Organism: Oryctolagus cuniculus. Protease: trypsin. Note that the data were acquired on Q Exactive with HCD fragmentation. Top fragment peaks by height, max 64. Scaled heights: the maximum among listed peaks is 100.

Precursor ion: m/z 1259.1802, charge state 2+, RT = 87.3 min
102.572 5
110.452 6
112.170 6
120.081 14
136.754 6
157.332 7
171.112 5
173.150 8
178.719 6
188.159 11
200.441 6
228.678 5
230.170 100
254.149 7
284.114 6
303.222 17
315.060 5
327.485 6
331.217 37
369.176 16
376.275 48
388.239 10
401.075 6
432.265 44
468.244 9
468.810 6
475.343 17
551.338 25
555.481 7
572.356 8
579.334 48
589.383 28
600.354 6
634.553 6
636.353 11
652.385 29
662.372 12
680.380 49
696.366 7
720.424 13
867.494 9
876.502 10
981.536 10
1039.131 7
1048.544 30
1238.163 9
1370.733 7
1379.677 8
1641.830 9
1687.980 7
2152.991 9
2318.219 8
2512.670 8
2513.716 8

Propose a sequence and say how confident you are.
  (+229.16)-TTFTPVGDVFELNFMNVK(+229.16) (prob. 0.99)

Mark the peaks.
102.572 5 ?
110.452 6 ?
112.170 6 ?
120.081 14 Imm-F
136.754 6 ?
157.332 7 ?
171.112 5 ?
173.150 8 ?
178.719 6 ?
188.159 11 ?
200.441 6 ?
228.678 5 ?
230.170 100 tag ion
254.149 7 internal PVG
284.114 6 ?
303.222 17 a1
315.060 5 ?
327.485 6 ?
331.217 37 b1
369.176 16 internal PVGD
376.275 48 y1
388.239 10 ?
401.075 6 ?
432.265 44 b2
468.244 9 internal PVGDV
468.810 6 ?
475.343 17 y2
551.338 25 a3
555.481 7 ?
572.356 8 y3-NH3
579.334 48 b3
589.383 28 y3
600.354 6 ?
634.553 6 ?
636.353 11 ?
652.385 29 a4
662.372 12 b4-H2O
680.380 49 b4
696.366 7 ?
720.424 13 y4
867.494 9 y5
876.502 10 b6
981.536 10 y6
1039.131 7 ?
1048.544 30 b8
1238.163 9 ?
1370.733 7 y9
1379.677 8 ?
1641.830 9 ?
1687.980 7 ?
2152.991 9 ?
2318.219 8 ?
2512.670 8 ?
2513.716 8 ?